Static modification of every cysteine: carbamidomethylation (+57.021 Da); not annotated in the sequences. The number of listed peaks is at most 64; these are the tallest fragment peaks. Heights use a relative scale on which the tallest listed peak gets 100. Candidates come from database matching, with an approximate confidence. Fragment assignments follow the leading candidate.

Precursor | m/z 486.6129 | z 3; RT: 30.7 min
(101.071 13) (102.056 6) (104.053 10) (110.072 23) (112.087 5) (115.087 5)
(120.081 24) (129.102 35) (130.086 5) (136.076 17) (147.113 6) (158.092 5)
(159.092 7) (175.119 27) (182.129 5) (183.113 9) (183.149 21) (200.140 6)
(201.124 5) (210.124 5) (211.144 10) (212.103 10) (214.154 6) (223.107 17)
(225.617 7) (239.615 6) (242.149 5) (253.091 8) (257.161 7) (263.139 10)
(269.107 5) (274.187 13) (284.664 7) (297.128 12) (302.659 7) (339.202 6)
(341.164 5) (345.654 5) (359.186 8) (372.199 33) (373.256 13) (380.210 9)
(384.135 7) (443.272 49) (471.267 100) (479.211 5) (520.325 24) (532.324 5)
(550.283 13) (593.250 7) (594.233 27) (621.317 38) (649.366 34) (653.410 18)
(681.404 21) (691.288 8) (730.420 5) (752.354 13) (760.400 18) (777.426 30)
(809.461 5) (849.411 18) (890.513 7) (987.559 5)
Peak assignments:
ion	m/z
y1+ +R	175.119
y2+ +V	274.187
y3+ +V	373.256
y4+ +F	520.325
y5+ +E	649.366
y6+ +Q	777.426
y7+ +L	890.513
y8+ +P	987.559
b3+ +RTN	372.199
b4+ +V	471.267
b5++ +P	284.664
b6+ +L	681.404
b7+ +Q	809.461
y1-NH3+	158.092
y2-NH3+	257.161
y6-NH3+	760.400
y6-H2O++	380.210
a4+	443.272
a6+	653.410
PL-CO internal	183.149
PL internal	211.144
LQ-CO internal	214.154
LQ internal	242.149
PLQ internal	339.202
imm Q	101.071
imm E	102.056
imm R-NH3	112.087
imm F	120.081
First choice: RTNVPLQEFVVR, probability 99%
PTMs: none | Chemical formula: C65H108N20O18 | Precursor mass error: +1.2 ppm | Backbone bonds with an ion: 9 of 11 | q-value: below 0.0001 | Residues whose order the peaks leave open: R1-N3

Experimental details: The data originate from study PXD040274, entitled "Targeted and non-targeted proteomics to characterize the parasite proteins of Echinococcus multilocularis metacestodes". Material from Echinococcus multilocularis was analysed. Experimental condition: material: metacestode vesicle tissue; method: nanoLC C18, Q Exactive, data-dependent label-free. Proteins were subjected to digestion with trypsin. MS/MS fragmentation: HCD.